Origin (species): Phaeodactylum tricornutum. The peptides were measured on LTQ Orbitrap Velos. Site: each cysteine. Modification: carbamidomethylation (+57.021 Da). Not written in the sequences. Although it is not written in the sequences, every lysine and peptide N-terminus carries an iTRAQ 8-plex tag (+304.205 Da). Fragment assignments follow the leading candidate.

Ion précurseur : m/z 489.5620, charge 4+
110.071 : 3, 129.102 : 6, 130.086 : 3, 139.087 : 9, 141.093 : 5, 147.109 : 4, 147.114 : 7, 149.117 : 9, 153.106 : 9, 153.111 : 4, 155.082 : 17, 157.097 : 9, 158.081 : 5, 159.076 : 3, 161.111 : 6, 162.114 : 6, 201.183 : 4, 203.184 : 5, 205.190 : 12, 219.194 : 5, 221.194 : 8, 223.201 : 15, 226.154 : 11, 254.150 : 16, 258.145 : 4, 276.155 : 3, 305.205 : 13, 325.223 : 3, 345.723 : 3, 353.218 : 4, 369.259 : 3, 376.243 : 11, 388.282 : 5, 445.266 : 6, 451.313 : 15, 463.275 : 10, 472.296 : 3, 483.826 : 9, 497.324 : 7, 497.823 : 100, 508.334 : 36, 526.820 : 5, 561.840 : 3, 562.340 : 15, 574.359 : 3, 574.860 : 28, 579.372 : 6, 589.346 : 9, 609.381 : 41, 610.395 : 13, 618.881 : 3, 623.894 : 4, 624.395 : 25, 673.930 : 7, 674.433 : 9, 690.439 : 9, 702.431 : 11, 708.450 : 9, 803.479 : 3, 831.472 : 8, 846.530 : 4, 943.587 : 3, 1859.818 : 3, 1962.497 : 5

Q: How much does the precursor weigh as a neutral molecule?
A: Subtract 1.00728 from the m/z and multiply the result by 4: 1954.219 Da.

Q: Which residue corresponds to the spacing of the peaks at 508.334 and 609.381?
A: gap=101.047; residue=threonine (T); residue mass=101.048

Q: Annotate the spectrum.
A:
- GV-CO internal, 129.102
- PG internal, 155.082
- GV internal, 157.097
- TG internal, 159.076
- PGV internal, 254.150
- VTG internal, 258.145
- intact tag, 305.205
- y4-H2O++, 345.723
- PGVV internal, 353.218
- b1, 376.243
- b2-H2O, 445.266
- y1, 451.313
- b2, 463.275
- y7-H2O++, 472.296
- b4++, 497.823
- y2, 508.334
- b3, 562.340
- b6++, 574.860
- y3, 609.381
- y3 isotope, 610.395
- b7++, 624.395
- b8++, 673.930
- b8++ isotope, 674.433
- y4-H2O, 690.439
- y4, 708.450
- y6-H2O, 846.530
- y7-H2O, 943.587

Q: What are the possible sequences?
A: ASVKPGVVTGK
Probability: 0.99

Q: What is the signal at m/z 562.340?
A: That's b3 at m/z 562.340, in other words the first 3 residues (ASV), charge 1+.